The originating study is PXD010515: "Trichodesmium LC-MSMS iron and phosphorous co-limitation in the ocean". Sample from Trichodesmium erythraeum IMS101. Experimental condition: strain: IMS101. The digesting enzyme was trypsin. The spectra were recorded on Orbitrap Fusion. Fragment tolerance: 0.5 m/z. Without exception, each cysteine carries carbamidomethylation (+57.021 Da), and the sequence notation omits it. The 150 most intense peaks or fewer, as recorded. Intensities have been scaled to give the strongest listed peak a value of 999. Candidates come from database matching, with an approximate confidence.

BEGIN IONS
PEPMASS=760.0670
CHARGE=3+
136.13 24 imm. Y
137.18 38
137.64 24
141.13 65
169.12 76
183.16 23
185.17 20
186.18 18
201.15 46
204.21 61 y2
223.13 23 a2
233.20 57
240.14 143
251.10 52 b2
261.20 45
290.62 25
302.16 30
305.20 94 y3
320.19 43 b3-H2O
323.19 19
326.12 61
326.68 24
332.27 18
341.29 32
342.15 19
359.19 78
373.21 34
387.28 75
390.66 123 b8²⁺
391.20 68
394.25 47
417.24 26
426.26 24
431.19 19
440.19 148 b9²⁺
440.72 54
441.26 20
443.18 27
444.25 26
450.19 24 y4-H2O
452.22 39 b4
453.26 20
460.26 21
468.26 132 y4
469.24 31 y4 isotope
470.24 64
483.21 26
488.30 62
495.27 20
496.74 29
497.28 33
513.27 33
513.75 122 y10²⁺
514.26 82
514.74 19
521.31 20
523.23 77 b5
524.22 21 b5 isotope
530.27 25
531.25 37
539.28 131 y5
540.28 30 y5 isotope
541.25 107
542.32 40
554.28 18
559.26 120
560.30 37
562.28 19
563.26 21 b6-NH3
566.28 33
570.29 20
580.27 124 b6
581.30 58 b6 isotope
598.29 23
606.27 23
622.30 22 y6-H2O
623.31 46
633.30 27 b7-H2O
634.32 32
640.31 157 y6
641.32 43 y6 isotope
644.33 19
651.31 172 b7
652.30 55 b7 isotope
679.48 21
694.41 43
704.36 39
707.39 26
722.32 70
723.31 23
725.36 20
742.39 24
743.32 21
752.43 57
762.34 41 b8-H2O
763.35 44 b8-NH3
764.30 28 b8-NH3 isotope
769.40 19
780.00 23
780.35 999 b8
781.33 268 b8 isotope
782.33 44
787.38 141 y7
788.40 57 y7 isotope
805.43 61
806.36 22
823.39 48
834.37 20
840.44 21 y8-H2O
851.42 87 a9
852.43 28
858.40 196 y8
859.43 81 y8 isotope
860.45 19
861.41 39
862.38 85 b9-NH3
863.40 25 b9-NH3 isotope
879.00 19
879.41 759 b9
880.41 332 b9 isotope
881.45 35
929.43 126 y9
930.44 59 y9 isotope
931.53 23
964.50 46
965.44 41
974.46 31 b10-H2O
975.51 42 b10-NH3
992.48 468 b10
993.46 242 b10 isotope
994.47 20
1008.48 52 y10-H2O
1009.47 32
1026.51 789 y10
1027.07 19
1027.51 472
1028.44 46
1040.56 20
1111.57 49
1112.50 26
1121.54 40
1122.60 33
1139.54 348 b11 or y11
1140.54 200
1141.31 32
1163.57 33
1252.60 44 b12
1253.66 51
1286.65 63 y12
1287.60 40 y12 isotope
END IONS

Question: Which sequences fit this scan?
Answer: HLSNAGAEVLFIPAAFTAYTGK 99%

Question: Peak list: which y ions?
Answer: y2, y3, y4, y5, y6, y7, y8, y9, y10 and y12.